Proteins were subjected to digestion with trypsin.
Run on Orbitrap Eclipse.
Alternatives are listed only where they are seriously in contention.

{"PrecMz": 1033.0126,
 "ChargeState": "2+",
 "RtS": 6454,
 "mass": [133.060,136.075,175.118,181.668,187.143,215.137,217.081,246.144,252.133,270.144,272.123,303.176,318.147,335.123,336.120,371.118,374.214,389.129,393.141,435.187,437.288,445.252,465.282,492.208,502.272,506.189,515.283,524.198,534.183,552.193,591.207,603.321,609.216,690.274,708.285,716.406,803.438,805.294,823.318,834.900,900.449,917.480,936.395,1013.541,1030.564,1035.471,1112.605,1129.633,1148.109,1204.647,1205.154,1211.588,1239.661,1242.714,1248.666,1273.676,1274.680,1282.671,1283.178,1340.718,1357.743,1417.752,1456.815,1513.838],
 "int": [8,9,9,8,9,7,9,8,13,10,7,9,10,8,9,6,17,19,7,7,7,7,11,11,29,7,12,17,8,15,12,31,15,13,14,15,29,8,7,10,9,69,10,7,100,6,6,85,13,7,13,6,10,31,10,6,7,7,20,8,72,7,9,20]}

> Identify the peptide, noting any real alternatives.
DTDGYGVDIVLNSLTGAAQR
Confidence in the match: very high, 99%

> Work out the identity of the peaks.
- imm(Y), 136.08
- y1, 175.12
- int. LT-CO, 187.14
- int. LT, 215.14
- b2, 217.08
- int. GVD, 272.12
- y2, 303.18
- int. DGY, 336.12
- b4-H2O, 371.12
- y3, 374.21
- b4, 389.13
- int. DGYG, 393.14
- int. YGVD, 435.19
- y4, 445.25
- y5, 502.27
- a5, 524.20
- b5-H2O, 534.18
- b5, 552.19
- b6-H2O, 591.21
- y6, 603.32
- b6, 609.22
- b7-H2O, 690.27
- b7, 708.29
- y7, 716.41
- y8, 803.44
- b8-H2O, 805.29
- b8, 823.32
- y9-NH3, 900.45
- y9, 917.48
- b9, 936.40
- y10-NH3, 1013.54
- y10, 1030.56
- b10, 1035.47
- y11-NH3, 1112.61
- y11, 1129.63
- y12, 1242.71
- y13-NH3, 1340.72
- y13, 1357.74
- y14, 1456.82
- y15, 1513.84